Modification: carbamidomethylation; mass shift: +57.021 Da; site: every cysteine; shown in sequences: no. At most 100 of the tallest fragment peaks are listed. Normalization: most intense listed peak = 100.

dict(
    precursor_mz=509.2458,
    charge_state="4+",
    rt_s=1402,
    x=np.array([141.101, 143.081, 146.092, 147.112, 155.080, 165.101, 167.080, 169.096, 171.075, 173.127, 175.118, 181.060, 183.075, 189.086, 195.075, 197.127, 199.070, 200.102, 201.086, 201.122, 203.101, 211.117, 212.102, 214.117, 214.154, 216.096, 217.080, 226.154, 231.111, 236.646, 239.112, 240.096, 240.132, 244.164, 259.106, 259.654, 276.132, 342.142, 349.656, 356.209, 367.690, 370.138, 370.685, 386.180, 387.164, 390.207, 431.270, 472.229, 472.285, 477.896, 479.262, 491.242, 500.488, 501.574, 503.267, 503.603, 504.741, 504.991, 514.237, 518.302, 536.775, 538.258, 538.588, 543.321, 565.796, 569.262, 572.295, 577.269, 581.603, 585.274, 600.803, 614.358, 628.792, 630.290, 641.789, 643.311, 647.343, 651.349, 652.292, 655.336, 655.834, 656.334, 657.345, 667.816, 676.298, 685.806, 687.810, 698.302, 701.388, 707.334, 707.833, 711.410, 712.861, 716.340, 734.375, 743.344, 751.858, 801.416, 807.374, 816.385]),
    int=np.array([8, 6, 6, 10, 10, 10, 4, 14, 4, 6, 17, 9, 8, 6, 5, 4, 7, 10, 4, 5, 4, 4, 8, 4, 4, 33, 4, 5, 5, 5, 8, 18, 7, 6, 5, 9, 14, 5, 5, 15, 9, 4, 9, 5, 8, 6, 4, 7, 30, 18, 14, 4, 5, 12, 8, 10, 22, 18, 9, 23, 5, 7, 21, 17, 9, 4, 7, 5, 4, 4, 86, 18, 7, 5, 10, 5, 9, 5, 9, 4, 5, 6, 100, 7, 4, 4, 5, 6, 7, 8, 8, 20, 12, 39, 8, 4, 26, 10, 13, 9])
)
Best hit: QQFQAPARDEESESQRK
Confidence: 0.99
Formula: C83H132N28O32 | Calculated mass: 2032.9562 Da | Matched intensity: 30% | Cleavages seen: 8 of 16 | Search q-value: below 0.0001 | Protein's organism: Sparus aurata | Order not shown by the fragments: Q1-Q4, A7-E11, Q15-R16
Peak identities:
ion	m/z
y(1) +K	147.112
y(3) +QR	431.270
y(4) +S	518.302
y(4)^2	259.654
y(5) +E	647.343
y(6) +S	734.375
y(6)^2	367.690
y(11)^2	667.816
y(12)^2 +P	716.340
y(12)^3	477.896
y(13)^2 +A	751.858
y(13)^3	501.574
y(12)-18^2	707.334
y(12)-17^2	707.833
y(13)-17^2	743.344
y(14)-17^2	807.374
b(2)-18	239.112
b(2)-17	240.096
b(3)-18	386.180
b(3)-17	387.164
b(4)-18	514.237
b(5)-18	585.274
b(10)-18^2	577.269
b(11)-18^2	641.789
precursor-18^4	504.741
precursor-17^4	504.991
internal APA	240.132
internal PARDE	569.262
internal PARDEE	698.302

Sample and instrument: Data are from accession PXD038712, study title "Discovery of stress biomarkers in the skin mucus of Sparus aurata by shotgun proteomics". organism=Sparus aurata. The sample: material: skin mucus; treatment: hypoxia. Protease used: trypsin. Which instrument? Q Exactive.